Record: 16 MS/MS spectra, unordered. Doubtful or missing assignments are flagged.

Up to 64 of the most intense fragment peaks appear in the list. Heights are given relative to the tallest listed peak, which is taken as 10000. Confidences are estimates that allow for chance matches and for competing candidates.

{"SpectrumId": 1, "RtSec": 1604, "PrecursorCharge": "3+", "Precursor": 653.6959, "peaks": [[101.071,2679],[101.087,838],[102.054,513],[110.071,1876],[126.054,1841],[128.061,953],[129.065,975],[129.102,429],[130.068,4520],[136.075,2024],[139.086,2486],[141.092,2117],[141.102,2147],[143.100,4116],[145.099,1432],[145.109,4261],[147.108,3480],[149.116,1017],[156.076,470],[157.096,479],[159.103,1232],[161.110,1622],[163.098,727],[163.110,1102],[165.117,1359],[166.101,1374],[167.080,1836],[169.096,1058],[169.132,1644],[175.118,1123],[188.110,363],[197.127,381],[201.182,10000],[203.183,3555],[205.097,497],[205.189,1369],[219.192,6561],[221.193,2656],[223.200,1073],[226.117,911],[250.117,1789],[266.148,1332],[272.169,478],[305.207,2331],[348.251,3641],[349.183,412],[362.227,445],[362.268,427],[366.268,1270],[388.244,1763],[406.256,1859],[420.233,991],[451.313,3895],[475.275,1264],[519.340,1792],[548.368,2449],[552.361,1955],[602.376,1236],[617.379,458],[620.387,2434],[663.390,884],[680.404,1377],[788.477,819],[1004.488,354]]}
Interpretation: [iTRAQ8plex]-TITPAQS[Phospho]PVQTK[iTRAQ8plex]
Est. probability: 90%
Modified residues: an iTRAQ 8-plex tag on the N-terminus, phosphorylation on S7 and an iTRAQ 8-plex tag on K12; Monoisotopic mass: 1958.0699 Da; Intensity explained: 15%; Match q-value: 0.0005; Protein: Nuak family kinase, isoform M (Nuak, A0A6H2EG35)
Fragment ions:
ion	m/z
immonium Q	101.07
b(1)+	406.26
y(1)+	451.31
b(2)+	519.34
y(2)+	552.36
b(3)-H2O+	602.38
b(3)+	620.39
y(3)-NH3+	663.39
b(5)+	788.48

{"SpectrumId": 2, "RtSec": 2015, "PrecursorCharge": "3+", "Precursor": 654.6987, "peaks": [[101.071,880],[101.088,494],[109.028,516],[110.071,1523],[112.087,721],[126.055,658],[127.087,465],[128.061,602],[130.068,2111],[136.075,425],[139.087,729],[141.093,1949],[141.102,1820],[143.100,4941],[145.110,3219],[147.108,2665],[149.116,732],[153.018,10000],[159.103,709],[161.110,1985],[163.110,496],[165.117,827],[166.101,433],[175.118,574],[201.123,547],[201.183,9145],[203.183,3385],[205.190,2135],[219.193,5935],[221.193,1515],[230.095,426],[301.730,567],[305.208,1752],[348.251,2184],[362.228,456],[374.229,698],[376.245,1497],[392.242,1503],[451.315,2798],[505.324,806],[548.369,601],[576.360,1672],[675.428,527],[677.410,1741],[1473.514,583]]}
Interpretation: [iTRAQ8plex]-SLAVTSVRS[Phospho]PEK[iTRAQ8plex]
Est. probability: 55%
Not ruled out: [iTRAQ8plex]-SLAVTS[Phospho]VRSPEK[iTRAQ8plex] (prob. 15%); [iTRAQ8plex]-SLAVT[Phospho]SVRSPEK[iTRAQ8plex] (prob. 15%)
Fragment ions, assuming the first:
ion	m/z
immonium R-NH3	112.09
tag ion	305.21
b(1)+	392.24
y(1)+	451.32
b(2)+	505.32
a(3)+	548.37
b(3)+	576.36
b(4)+	675.43
y(3)+	677.41

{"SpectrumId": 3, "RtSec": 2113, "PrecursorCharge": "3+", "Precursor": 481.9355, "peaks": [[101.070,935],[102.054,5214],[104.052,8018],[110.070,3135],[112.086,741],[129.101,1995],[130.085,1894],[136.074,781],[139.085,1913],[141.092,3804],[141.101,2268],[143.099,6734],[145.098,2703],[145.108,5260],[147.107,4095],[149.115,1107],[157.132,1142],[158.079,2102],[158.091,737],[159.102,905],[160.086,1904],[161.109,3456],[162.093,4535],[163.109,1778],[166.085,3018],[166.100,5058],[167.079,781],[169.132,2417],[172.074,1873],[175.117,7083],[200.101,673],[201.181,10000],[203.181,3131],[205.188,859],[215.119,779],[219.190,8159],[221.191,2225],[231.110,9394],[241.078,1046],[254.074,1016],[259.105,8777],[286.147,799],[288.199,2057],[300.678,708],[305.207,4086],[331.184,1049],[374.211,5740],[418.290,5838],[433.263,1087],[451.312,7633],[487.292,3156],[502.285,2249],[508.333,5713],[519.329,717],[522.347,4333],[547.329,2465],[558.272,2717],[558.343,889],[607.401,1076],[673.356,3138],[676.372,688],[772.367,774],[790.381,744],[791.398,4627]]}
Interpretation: [iTRAQ8plex]-LEEDMAK[iTRAQ8plex]
Est. probability: 99%
Modified residues: an iTRAQ 8-plex tag on the N-terminus and an iTRAQ 8-plex tag on K7; Monoisotopic mass: 1442.7900 Da; Intensity explained: 22%; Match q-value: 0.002; Protein: Protein disulfide-isomerase (Pdi, P54399)
Fragment ions:
ion	m/z
immonium E	102.05
immonium M	104.05
tag ion	305.21
b(1)+	418.29
y(1)+	451.31
y(2)+	522.35
b(2)+	547.33
b(3)+	676.37
b(4)+	791.40

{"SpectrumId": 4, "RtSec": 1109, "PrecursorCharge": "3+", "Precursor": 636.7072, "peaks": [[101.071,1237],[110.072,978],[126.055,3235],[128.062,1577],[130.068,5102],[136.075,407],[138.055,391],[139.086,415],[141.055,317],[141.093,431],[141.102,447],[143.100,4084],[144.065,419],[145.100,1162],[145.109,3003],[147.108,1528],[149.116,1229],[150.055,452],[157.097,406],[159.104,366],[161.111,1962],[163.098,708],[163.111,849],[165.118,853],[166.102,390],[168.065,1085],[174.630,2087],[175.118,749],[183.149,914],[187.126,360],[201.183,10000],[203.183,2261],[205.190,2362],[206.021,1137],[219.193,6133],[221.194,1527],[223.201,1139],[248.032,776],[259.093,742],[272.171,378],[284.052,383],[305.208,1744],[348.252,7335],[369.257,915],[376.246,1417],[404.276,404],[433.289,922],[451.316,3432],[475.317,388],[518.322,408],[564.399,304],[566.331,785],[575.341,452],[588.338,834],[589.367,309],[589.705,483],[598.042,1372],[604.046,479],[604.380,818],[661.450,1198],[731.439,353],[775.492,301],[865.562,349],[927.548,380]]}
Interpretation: [iTRAQ8plex]-K[iTRAQ8plex]QTS[Phospho]NPIK[iTRAQ8plex]
Est. probability: 45%
Not ruled out: [iTRAQ8plex]-K[iTRAQ8plex]QT[Phospho]SNPIK[iTRAQ8plex] (prob. 40%)
Protein: Amphiphysin (Amph, Q7KLE5)
Fragment ions, assuming the first:
ion	m/z
immonium Q	101.07
tag ion	305.21
b(1)++	369.26
b(2)++	433.29
y(1)+	451.32
b(4)-H3PO4++	518.32
y(2)+	564.40
b(5)-H3PO4++	575.34
parent-H3PO4+++	604.05
parent-H3PO4+++ 13C	604.38
y(3)+	661.45
y(4)+	775.49
b(2)+	865.56

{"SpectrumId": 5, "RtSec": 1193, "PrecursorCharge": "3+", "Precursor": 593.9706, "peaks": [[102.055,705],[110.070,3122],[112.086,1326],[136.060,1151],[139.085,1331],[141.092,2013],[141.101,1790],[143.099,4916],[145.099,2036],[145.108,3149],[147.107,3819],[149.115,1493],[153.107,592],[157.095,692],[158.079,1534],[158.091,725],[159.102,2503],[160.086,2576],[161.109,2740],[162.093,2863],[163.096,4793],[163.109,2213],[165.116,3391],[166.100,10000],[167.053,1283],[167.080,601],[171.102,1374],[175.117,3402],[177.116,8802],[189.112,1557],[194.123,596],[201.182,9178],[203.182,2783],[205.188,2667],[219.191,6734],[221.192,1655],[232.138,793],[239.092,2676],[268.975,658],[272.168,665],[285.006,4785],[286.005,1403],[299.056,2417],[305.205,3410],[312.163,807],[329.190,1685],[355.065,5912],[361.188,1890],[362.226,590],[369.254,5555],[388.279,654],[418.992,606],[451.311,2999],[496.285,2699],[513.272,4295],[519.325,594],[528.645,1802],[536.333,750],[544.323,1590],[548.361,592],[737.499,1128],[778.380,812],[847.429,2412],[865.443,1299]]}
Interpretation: [iTRAQ8plex]-K[iTRAQ8plex]PS[Phospho]VS[Phospho]PSPGR
Est. probability: 90%
Modified residues: an iTRAQ 8-plex tag on the N-terminus, an iTRAQ 8-plex tag on K1, phosphorylation on S3 and phosphorylation on S5; Monoisotopic mass: 1778.8943 Da; Intensity explained: 13%; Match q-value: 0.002; Protein: Protein slender lobes (sle, Q8INM3)
Fragment ions:
ion	m/z
immonium R-NH3	112.09
y(1)-NH3+	158.09
y(1)+	175.12
y(2)+	232.14
y(3)-NH3+	312.16
y(3)+	329.19
b(1)++	369.25
y(5)+	513.27
b(1)+	737.50

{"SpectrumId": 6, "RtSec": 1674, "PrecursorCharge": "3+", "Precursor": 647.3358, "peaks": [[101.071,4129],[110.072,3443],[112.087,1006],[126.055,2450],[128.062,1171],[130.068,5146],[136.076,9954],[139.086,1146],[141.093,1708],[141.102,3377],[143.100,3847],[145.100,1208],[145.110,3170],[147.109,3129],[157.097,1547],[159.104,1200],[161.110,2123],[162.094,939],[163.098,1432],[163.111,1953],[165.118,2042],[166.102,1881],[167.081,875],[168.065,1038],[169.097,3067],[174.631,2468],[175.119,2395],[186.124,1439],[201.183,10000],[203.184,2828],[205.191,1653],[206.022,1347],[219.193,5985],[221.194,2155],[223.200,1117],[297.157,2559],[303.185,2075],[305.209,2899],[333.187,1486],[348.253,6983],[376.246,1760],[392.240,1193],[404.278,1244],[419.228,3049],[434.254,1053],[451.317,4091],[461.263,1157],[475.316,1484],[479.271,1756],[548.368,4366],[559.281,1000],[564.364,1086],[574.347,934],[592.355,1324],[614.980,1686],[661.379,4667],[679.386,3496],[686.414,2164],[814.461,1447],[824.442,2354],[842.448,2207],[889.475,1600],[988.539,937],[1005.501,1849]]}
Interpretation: [iTRAQ8plex]-SSISYPAQSS[Phospho]PK[iTRAQ8plex]
Est. probability: 75%
Not ruled out: [iTRAQ8plex]-SSISYPAQS[Phospho]SPK[iTRAQ8plex] (prob. 25%)
Fragment ions, assuming the first:
ion	m/z
immonium Q	101.07
immonium Y	136.08
tag ion	305.21
b(1)+	392.24
y(1)+	451.32
b(2)-H2O+	461.26
b(2)+	479.27
y(2)+	548.37
a(3)+	564.36
b(3)-H2O+	574.35
b(3)+	592.36
b(4)-H2O+	661.38
b(4)+	679.39
b(5)-H2O+	824.44
b(5)+	842.45

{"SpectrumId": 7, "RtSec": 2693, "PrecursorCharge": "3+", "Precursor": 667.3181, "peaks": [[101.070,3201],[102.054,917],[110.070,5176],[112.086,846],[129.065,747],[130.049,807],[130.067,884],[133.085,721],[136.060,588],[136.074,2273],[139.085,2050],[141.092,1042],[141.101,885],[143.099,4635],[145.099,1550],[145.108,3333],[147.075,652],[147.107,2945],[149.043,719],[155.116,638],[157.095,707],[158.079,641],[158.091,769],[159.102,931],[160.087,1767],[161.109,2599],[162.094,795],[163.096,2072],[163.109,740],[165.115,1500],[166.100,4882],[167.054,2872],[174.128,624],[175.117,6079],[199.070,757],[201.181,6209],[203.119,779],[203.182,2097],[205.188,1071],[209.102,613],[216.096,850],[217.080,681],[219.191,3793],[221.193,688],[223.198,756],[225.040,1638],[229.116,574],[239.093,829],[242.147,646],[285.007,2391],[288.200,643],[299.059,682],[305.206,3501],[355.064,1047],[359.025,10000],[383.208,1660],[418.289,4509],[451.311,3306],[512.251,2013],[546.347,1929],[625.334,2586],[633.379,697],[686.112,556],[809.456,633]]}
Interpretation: [iTRAQ8plex]-LQSM[Oxidation]S[Phospho]EDALLEHAR
Est. probability: 85%
Not ruled out: [iTRAQ8plex]-LQS[Phospho]M[Oxidation]SEDALLEHAR (prob. 10%)
Modified residues: an iTRAQ 8-plex tag on the N-terminus, oxidation on M4 and phosphorylation on S5; Monoisotopic mass: 1998.9389 Da; Intensity explained: 29%; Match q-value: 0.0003; Protein: Tubulin glycylase 3B (TTLL3B, Q9VM92)
Fragment ions, assuming the first:
ion	m/z
immonium Q	101.07
immonium E	102.05
immonium H	110.07
immonium R-NH3	112.09
y(1)-NH3+	158.09
y(1)+	175.12
tag ion	305.21
y(3)+	383.21
b(1)+	418.29
y(4)+	512.25
b(2)+	546.35
y(5)+	625.33
b(3)+	633.38
y(7)+	809.46

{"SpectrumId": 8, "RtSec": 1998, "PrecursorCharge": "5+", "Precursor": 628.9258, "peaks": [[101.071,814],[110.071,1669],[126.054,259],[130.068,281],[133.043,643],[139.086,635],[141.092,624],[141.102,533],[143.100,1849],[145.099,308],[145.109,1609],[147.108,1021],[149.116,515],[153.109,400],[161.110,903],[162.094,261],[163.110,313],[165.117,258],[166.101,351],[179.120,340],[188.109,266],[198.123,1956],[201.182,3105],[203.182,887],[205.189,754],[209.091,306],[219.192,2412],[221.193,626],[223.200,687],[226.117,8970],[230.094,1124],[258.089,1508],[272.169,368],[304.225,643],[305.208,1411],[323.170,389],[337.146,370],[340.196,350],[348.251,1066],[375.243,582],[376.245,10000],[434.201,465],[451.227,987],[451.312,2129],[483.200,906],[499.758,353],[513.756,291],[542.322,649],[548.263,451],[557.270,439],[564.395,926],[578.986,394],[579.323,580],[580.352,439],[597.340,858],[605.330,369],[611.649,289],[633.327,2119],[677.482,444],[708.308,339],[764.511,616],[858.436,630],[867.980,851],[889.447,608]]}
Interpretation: [iTRAQ8plex]-APC[Carbamidomethyl]PQPQPQPPGK[iTRAQ8plex]C[Carbamidomethyl]ES[Phospho]LEK[iTRAQ8plex]
Est. probability: 90%
Modified residues: an iTRAQ 8-plex tag on the N-terminus, carbamidomethylation on C3, an iTRAQ 8-plex tag on K13, carbamidomethylation on C14, phosphorylation on S16 and an iTRAQ 8-plex tag on K19; Monoisotopic mass: 3139.5964 Da; Intensity explained: 35%; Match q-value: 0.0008
Fragment ions:
ion	m/z
immonium Q	101.07
immonium C(cam)	133.04
tag ion	305.21
int. PQP	323.17
a(1)+	348.25
b(1)+	376.25
int. PQPQ	451.23
y(1)+	451.31
int. PC[Carbamidomethyl]PQ	483.20
y(2)+	580.35
a(3)+	605.33
y(10)+++	611.65
b(3)+	633.33
int. PC[Carbamidomethyl]PQPQ	708.31
b(5)+	858.44
y(10)-H3PO4++	867.98

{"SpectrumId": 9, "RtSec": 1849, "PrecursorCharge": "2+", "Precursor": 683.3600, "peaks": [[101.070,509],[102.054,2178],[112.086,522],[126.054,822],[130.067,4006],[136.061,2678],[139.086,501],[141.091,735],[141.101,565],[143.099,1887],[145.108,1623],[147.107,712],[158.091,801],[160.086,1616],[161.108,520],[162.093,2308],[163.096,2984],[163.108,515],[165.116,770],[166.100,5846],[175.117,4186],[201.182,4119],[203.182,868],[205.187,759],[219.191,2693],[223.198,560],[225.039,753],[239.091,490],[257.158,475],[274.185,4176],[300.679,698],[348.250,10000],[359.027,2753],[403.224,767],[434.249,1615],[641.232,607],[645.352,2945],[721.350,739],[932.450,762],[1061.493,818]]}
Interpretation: [iTRAQ8plex]-ETADLEEVR
Est. probability: 99%
Modified residues: an iTRAQ 8-plex tag on the N-terminus; Monoisotopic mass: 1364.7090 Da; Intensity explained: 26%; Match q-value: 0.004; Protein: Heat shock 70 kDa protein cognate 5 (Hsc70-5, P29845)
Fragment ions:
ion	m/z
immonium E	102.05
immonium R-NH3	112.09
y(1)-NH3+	158.09
y(1)+	175.12
y(2)-NH3+	257.16
y(2)+	274.19
y(3)+	403.22
b(1)+	434.25
y(5)+	645.35
b(4)+	721.35
y(8)+	932.45

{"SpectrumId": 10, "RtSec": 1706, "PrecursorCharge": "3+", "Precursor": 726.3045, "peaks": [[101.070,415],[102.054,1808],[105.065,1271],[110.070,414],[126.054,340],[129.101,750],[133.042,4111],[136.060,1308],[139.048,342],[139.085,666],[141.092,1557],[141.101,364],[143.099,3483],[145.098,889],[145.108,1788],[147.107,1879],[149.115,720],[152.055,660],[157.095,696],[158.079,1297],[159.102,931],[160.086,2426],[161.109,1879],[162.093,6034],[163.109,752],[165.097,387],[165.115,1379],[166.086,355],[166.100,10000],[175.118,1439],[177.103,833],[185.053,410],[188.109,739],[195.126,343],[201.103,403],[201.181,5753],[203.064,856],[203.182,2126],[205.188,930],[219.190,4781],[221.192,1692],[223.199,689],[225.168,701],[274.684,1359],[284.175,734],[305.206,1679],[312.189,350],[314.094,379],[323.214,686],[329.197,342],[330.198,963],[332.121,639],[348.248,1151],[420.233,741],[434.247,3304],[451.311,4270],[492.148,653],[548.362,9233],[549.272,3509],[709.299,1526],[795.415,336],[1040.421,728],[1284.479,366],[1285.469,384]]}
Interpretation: [iTRAQ8plex]-EDC[Carbamidomethyl]FS[Phospho]DEDSC[Carbamidomethyl]PK[iTRAQ8plex]
Est. probability: 95%
Not ruled out: [iTRAQ8plex]-EDC[Carbamidomethyl]FSDEDS[Phospho]C[Carbamidomethyl]PK[iTRAQ8plex] (prob. 5%)
Modified residues: an iTRAQ 8-plex tag on the N-terminus, carbamidomethylation on C3, phosphorylation on S5, carbamidomethylation on C10 and an iTRAQ 8-plex tag on K12; Monoisotopic mass: 2175.8951 Da; Intensity explained: 30%; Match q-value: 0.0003
Fragment ions, assuming the first:
ion	m/z
immonium E	102.05
immonium C(cam)	133.04
y(2)++	274.68
tag ion	305.21
b(1)+	434.25
y(1)+	451.31
y(2)+	548.36
b(2)+	549.27
b(3)+	709.30
y(4)+	795.42
b(8)-H3PO4+	1284.48

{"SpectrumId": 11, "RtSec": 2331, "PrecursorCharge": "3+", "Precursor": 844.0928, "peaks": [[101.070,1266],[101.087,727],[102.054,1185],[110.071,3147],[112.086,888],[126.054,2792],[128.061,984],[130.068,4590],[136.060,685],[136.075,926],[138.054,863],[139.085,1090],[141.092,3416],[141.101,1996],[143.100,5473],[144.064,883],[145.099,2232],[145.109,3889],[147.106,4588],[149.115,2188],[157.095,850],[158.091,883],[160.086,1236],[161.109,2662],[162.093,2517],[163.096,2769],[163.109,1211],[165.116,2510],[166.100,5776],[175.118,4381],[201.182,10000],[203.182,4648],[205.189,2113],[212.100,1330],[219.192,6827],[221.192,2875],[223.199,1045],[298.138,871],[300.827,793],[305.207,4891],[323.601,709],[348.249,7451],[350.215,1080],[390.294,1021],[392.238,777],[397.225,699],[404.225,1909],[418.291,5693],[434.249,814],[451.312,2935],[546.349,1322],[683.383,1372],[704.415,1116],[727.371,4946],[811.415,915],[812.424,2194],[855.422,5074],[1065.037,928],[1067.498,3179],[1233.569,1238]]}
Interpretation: [iTRAQ8plex]-LQSAPIREPS[Phospho]PDQPPEAASR
Est. probability: 90%
Modified residues: an iTRAQ 8-plex tag on the N-terminus and phosphorylation on S10; Monoisotopic mass: 2529.2531 Da; Intensity explained: 28%; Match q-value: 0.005
Fragment ions:
ion	m/z
immonium Q	101.07
immonium E	102.05
immonium R-NH3	112.09
y(1)-NH3+	158.09
y(1)+	175.12
int. PEA	298.14
tag ion	305.21
a(1)+	390.29
y(4)+	404.23
b(1)+	418.29
b(2)+	546.35
b(10)-H3PO4++	683.38
b(4)+	704.42
y(7)+	727.37
parent-H3PO4+++	811.42
y(8)+	855.42
y(10)+	1067.50
y(12)-H3PO4+	1233.57

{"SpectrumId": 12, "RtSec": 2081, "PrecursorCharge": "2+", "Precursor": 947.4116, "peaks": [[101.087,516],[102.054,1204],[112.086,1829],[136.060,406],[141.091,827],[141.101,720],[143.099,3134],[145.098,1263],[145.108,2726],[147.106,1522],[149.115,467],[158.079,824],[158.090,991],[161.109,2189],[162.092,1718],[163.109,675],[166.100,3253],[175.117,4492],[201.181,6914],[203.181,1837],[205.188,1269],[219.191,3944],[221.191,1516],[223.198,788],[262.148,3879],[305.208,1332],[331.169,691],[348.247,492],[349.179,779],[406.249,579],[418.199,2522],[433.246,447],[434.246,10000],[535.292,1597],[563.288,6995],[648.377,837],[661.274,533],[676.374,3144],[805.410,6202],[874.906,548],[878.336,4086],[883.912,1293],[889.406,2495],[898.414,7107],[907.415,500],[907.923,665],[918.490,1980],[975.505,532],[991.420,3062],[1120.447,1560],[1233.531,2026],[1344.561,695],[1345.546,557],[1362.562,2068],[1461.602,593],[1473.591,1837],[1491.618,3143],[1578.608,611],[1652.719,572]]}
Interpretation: [iTRAQ8plex]-EELEIGC[Carbamidomethyl]NES[Phospho]SSR
Est. probability: 55%
Not ruled out: [iTRAQ8plex]-EELEIGC[Carbamidomethyl]NESS[Phospho]SR (prob. 40%)
Protein: Uncharacterized protein (Dmel\CG2871, Q9W4G9)
Fragment ions, assuming the first:
ion	m/z
immonium E	102.05
immonium R-NH3	112.09
y(1)-NH3+	158.09
y(1)+	175.12
y(2)+	262.15
tag ion	305.21
y(3)-H2O+	331.17
y(3)+	349.18
a(1)+	406.25
y(4)-H3PO4+	418.20
b(1)+	434.25
a(2)+	535.29
b(2)+	563.29
a(3)+	648.38
y(6)-H3PO4+	661.27
b(3)+	676.37
b(4)+	805.41
y(8)-H3PO4+	878.34
parent-H3PO4++	898.41
b(5)+	918.49
b(6)+	975.51
y(9)-H3PO4+	991.42
y(10)-H3PO4+	1120.45
y(11)-H3PO4+	1233.53
y(12)-H3PO4+	1362.56

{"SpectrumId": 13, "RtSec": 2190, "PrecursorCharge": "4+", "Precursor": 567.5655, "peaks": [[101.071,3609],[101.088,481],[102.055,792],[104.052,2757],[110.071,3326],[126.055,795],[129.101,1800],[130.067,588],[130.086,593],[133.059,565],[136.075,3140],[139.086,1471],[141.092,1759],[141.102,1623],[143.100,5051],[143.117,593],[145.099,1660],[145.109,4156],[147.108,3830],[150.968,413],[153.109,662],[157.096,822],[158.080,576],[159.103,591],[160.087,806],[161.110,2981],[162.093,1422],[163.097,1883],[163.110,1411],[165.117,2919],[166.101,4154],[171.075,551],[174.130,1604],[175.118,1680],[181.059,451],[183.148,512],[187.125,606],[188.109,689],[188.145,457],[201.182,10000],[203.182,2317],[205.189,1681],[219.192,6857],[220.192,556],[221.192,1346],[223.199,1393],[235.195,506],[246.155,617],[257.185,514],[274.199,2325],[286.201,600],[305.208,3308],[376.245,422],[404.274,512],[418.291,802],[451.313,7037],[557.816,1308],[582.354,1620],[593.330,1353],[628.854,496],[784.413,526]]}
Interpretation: [iTRAQ8plex]-K[iTRAQ8plex]FDDAAVQSDMK[iTRAQ8plex]
Est. probability: 90%
Modified residues: an iTRAQ 8-plex tag on the N-terminus, an iTRAQ 8-plex tag on K1 and an iTRAQ 8-plex tag on K12; Monoisotopic mass: 2266.2395 Da; Intensity explained: 20%; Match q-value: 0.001; Protein: Heat shock 70 kDa protein cognate 4 (Hsc70-4, P11147)
Fragment ions:
ion	m/z
immonium Q	101.07
immonium M	104.05
tag ion	305.21
y(1)+	451.31
b(4)++	557.82
y(2)+	582.35
b(5)++	593.33
b(6)++	628.85
y(4)+	784.41

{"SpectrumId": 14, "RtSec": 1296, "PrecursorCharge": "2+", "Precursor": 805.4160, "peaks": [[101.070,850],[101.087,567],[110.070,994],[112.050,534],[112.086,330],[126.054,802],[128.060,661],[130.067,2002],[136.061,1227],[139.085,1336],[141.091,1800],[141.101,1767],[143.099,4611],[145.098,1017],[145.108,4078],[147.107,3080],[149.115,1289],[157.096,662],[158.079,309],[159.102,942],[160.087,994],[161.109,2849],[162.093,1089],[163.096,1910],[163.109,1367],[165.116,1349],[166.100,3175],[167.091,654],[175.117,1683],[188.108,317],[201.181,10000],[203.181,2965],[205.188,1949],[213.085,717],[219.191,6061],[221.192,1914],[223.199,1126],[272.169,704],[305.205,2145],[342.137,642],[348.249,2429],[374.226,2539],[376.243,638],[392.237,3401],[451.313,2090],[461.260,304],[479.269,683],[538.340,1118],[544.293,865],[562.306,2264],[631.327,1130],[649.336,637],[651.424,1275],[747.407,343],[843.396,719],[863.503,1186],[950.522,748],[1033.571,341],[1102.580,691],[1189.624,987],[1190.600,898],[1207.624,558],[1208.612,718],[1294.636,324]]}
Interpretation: [iTRAQ8plex]-SST[Phospho]SPDLSK[iTRAQ8plex]
Est. probability: 75%
Not ruled out: [iTRAQ8plex]-SSTS[Phospho]PDLSK[iTRAQ8plex] (prob. 15%)
Fragment ions, assuming the first:
ion	m/z
tag ion	305.21
b(1)+	392.24
y(1)+	451.31
b(2)-H2O+	461.26
b(2)+	479.27
y(2)+	538.34
b(3)-H3PO4+	562.31
b(4)-H3PO4+	649.34
y(3)+	651.42
y(5)+	863.50
y(6)+	950.52
y(7)-H3PO4+	1033.57

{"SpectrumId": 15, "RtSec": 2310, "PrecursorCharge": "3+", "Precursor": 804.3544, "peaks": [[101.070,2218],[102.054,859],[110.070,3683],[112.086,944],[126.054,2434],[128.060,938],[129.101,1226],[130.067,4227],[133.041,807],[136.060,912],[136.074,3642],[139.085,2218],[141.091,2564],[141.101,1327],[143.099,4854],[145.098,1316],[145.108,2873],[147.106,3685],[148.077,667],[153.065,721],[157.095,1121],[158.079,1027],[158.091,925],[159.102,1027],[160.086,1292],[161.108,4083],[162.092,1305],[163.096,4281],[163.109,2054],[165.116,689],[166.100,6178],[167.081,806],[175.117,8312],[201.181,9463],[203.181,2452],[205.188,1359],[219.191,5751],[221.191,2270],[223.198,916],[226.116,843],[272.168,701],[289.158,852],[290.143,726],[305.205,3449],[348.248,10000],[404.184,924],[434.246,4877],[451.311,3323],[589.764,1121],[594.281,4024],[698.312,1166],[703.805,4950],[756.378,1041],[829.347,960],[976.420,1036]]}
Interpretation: [iTRAQ8plex]-EC[Carbamidomethyl]PGENC[Carbamidomethyl]GAGVFMAAHEDR
Est. probability: 90%
Modified residues: an iTRAQ 8-plex tag on the N-terminus, carbamidomethylation on C2 and carbamidomethylation on C7; Monoisotopic mass: 2410.0407 Da; Intensity explained: 21%; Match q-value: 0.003; Protein: Ubiquitin-ribosomal protein eS31 fusion protein (RpS27A, P15357)
Fragment ions:
ion	m/z
immonium E	102.05
immonium H	110.07
immonium R-NH3	112.09
immonium C(cam)	133.04
y(1)-NH3+	158.09
y(1)+	175.12
y(2)+	290.14
b(1)+	434.25
b(2)+	594.28
y(6)+	698.31
y(7)+	829.35
y(8)+	976.42

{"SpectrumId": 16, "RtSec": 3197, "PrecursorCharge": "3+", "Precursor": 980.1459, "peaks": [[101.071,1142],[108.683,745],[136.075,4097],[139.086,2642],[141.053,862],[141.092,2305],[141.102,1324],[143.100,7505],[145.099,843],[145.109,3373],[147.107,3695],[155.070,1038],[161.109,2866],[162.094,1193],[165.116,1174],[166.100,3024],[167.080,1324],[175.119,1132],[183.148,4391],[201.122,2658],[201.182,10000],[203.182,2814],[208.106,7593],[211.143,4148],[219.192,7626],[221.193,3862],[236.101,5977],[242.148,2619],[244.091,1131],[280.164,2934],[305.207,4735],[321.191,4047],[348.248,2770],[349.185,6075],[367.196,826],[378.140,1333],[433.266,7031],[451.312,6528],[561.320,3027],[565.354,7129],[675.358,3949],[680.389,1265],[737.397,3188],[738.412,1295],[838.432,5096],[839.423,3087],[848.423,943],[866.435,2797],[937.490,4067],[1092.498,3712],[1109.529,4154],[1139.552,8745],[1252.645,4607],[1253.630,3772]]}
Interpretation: [iTRAQ8plex]-QQNYVSDISS[Phospho]PLIQDEGDNK[iTRAQ8plex]
Est. probability: 90%
Not ruled out: [iTRAQ8plex]-QQNYVSDIS[Phospho]SPLIQDEGDNK[iTRAQ8plex] (prob. 10%)
Modified residues: an iTRAQ 8-plex tag on the N-terminus, phosphorylation on S10 and an iTRAQ 8-plex tag on K20; Monoisotopic mass: 2937.4218 Da; Intensity explained: 41%
Fragment ions, assuming the first:
ion	m/z
immonium Q	101.07
immonium Y	136.08
tag ion	305.21
int. S[Phospho]PL	378.14
b(1)+	433.27
y(1)+	451.31
b(2)+	561.32
y(2)+	565.35
b(3)+	675.36
y(3)+	680.39
y(4)+	737.40
b(4)+	838.43
y(5)-H2O+	848.42
y(5)+	866.44
b(5)+	937.49
y(7)-NH3+	1092.50
y(7)+	1109.53
b(7)+	1139.55
b(8)+	1252.65

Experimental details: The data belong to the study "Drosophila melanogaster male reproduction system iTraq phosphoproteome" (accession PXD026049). Taxonomy: Drosophila melanogaster. Male reproductive systems (testis, accessory gland, ejaculatory duct and bulb) dissected; proteins extracted, digested, iTRAQ-labelled, phosphopeptides enriched with TiO2; LC-MS/MS on Q Exactive HF. The sample: material: male reproductive system (testis, accessory gland, ejaculatory duct, ejaculatory bulb); extract: TiO2 phosphopeptide enrichment; mixed conditions: Wolbachia wMel-infected and uninfected males, 3 replicates each. The protease used was trypsin. Data were collected with HCD fragmentation on Q Exactive HF.